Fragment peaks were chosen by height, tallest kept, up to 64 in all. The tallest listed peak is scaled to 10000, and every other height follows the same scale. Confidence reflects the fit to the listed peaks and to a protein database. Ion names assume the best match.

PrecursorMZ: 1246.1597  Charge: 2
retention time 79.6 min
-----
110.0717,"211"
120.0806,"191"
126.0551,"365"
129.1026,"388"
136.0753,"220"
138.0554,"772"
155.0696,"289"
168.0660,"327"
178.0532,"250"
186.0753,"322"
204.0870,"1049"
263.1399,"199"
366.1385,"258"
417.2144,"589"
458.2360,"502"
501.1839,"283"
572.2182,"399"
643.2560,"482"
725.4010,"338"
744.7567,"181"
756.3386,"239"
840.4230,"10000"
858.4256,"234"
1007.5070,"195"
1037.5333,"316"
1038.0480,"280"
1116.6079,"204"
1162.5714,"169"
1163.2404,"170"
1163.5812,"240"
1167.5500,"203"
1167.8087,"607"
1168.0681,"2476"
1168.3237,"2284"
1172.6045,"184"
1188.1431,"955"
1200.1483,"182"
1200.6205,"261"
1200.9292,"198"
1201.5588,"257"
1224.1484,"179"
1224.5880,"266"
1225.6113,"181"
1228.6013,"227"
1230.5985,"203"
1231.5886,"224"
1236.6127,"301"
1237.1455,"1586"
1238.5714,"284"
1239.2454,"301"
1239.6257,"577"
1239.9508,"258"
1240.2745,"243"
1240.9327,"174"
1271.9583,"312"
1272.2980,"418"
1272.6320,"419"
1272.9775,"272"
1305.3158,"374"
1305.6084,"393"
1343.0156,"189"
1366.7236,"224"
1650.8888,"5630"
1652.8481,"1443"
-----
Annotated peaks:
Imm-F 120.0806
y2 263.1399
y4 417.2144
b4 458.2360
b7 725.4010
b8 840.4230
y8 858.4256
b20^2+ 1037.5333
y23^2+ 1188.1431
precursor-NH3^2+ 1237.1455
y16 1650.8888
Match: DVSRPAVDPAANRLGLPC[+57.0215]LAPGPF isolated at M+1 [35%]
Neutral mass: 2490.305 Da (M+1 peak)

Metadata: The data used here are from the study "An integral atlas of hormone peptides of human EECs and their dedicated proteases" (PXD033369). Sample: Homo sapiens. Experimental condition: genotype: wild type. Protein cleavage by trypsin. The instrument was Orbitrap Exploris 480.